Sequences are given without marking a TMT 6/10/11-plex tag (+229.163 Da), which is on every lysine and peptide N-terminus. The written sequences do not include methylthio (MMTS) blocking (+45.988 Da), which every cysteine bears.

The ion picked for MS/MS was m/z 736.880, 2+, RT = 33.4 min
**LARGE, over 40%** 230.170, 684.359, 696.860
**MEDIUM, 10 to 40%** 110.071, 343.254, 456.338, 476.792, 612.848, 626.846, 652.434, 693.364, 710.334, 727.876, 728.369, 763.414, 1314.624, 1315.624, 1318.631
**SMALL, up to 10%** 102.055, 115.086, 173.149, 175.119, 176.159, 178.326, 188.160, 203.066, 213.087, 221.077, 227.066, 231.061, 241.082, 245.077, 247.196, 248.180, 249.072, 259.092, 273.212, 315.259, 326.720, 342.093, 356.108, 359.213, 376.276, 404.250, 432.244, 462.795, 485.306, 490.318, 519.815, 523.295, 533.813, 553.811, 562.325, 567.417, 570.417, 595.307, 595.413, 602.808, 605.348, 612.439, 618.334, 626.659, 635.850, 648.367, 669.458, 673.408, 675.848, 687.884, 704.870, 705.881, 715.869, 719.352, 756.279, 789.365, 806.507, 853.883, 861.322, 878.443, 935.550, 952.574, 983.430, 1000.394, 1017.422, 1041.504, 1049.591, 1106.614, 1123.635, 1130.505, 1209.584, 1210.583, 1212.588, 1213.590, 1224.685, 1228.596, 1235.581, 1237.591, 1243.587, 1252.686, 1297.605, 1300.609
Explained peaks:
* 102.055 = E immonium
* 203.066 = y_2-H2O
* 221.077 = y_2
* 230.170 = cleaved tag
* 315.259 = a_1
* 343.254 = b_1
* 456.338 = b_2
* 476.792 = b_7++
* 533.813 = b_8++
* 553.811 = b_9-NH3++
* 562.325 = b_9++
* 595.413 = b_3-NH3
* 612.439 = b_3
* 618.334 = b_10-NH3++
* 626.846 = b_10++
* 652.434 = b_4-NH3
* 669.458 = b_4
* 675.848 = b_11-NH3++
* 684.359 = b_11++
* 727.876 = parent-H2O++
* 728.369 = parent-NH3++
* 806.507 = b_6-NH3
* 861.322 = y_9
* 935.550 = b_7-NH3
* 952.574 = b_7
* 1000.394 = y_10-NH3
* 1017.422 = y_10
* 1049.591 = b_8-NH3
* 1106.614 = b_9-NH3
* 1123.635 = b_9
* 1130.505 = y_11
* 1224.685 = a_10
* 1252.686 = b_10
ID: LIRGPGENGEDS (confidence 0.99)
Chemical formula: C58[13C]4H102N17[15N]O23
Monoisotopic mass: 1471.7470 Da
Matched intensity: 44%
Backbone bonds with an ion: 9 of 11
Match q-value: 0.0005
From protein: Twinfilin-2 (Twf2, Q9Z0P5)
Position in protein: 338-349
Residues whose order the peaks leave open: P5-E7

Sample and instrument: The biological source of the sample is Mus musculus. Proteolysis: trypsin. Note that the instrument was Orbitrap Fusion Lumos.